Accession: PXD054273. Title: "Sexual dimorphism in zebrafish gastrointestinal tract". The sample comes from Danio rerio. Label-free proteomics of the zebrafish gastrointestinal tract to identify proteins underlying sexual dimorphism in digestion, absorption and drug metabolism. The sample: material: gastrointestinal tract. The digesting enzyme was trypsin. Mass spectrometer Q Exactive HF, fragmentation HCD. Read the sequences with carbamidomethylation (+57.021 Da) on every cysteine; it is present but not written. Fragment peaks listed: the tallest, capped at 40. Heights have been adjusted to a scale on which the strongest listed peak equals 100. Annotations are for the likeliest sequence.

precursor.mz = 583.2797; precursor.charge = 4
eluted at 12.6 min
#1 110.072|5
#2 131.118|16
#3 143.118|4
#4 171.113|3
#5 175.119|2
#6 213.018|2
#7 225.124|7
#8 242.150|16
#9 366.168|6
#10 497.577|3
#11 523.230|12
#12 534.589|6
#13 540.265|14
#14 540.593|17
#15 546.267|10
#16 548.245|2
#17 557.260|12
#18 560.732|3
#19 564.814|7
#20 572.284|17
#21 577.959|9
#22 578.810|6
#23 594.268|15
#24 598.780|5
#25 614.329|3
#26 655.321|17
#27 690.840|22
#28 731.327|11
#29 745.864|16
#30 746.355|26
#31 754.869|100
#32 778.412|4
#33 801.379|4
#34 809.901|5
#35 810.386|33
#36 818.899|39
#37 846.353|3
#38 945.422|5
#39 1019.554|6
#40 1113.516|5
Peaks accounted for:
- imm(H), 110.072
- a2, 143.118
- b2, 171.113
- y1, 175.119
- y14+++, 523.230
- y10++, 548.245
Candidate sequences: {"AVVVHEKEDDLGM(+15.99)GADEESKR": "tentative, 60%"}
Neutral mass: 2329.090 Da